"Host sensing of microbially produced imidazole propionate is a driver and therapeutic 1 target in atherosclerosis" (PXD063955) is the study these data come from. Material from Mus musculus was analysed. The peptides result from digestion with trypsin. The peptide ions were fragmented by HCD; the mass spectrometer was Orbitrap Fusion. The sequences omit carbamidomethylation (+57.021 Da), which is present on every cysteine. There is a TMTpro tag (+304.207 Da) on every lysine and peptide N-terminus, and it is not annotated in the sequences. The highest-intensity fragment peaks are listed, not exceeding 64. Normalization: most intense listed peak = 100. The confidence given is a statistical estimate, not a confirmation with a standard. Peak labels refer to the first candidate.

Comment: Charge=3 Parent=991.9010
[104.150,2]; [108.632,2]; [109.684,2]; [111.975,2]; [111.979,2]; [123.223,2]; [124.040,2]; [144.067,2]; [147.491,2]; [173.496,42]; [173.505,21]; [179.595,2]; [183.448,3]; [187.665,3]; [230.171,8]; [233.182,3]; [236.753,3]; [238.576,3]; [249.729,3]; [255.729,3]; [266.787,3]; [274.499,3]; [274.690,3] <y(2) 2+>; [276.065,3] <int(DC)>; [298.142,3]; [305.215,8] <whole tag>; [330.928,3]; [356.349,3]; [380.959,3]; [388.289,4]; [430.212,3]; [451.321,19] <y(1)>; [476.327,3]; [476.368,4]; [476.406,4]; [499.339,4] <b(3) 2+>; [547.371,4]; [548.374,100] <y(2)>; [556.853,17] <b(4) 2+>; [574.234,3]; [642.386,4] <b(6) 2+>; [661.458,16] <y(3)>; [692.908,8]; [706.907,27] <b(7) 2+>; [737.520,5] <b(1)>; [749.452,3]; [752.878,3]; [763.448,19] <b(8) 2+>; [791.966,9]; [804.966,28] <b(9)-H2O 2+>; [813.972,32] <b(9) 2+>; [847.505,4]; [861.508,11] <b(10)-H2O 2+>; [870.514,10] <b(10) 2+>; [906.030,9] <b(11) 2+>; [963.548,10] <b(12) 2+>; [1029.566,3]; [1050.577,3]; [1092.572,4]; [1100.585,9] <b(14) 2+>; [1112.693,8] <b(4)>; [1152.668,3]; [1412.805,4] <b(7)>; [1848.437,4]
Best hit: KFLDGNELTLADCNLLPK
ID confidence: 99%
Lower-ranked matches: nothing close
Mods: only the fixed ones
Chemical formula: C115[13C]21H224N26[15N]6O38S
Calculated monoisotopic mass: 2972.6827 Da
Precursor mass error: -0.5 ppm
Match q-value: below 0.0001
Protein's organism: Mus musculus
Precursor neutral mass: 2972.681 Da
Stretches of unproven order: F2-L3, G5-N6, C13-N14